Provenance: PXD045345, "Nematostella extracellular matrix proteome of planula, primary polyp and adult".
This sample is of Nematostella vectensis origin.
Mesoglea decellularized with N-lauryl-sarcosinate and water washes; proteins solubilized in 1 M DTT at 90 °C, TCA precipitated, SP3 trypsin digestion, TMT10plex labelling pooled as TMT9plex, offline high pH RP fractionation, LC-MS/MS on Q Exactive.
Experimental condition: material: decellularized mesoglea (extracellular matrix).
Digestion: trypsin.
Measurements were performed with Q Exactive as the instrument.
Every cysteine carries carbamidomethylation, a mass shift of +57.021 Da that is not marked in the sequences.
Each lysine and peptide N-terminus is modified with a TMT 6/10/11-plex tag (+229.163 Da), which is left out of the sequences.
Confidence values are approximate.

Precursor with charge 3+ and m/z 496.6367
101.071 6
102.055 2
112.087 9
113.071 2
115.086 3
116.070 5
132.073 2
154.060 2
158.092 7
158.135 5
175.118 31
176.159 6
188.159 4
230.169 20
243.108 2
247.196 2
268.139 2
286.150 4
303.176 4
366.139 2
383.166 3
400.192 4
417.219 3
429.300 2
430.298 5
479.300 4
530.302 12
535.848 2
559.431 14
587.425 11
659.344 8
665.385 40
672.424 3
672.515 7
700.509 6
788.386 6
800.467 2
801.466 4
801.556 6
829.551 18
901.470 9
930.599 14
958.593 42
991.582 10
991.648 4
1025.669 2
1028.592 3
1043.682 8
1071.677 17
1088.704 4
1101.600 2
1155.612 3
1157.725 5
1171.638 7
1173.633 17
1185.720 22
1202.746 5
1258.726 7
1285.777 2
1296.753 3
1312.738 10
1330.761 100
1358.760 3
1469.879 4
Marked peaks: y1 = 175.118; y2 = 303.176; y3 = 417.219; y4 = 530.302; y5 = 659.344; y6 = 788.386; y7 = 901.470; b1 = 587.425; b2 = 700.509; b3 = 829.551; b4 = 958.593; b5 = 1071.677; b6 = 1185.720; y1-NH3 = 158.092; y2-NH3 = 286.150; y3-NH3 = 400.192; b7-NH3 = 1296.753; a1 = 559.431; a2 = 672.515; a3 = 801.556; a4 = 930.599; a5 = 1043.682; a6 = 1157.725; internal NQ = 243.108; imm(Q) = 101.071; imm(E) = 102.055; imm(R-NH3) = 112.087; intact tag = 230.169
Candidate: KLEELNQR, 0.99
Precursor error: +0.6 ppm | Intensity explained: 51% | Backbone bonds with an ion: 7 of 7 | Protein match: Vinculin (NEMVEDRAFT_v1g245872, A7SKI3) | Residues: 468-475 | Precursor neutral mass: 1486.888 Da | Order taken from the database: none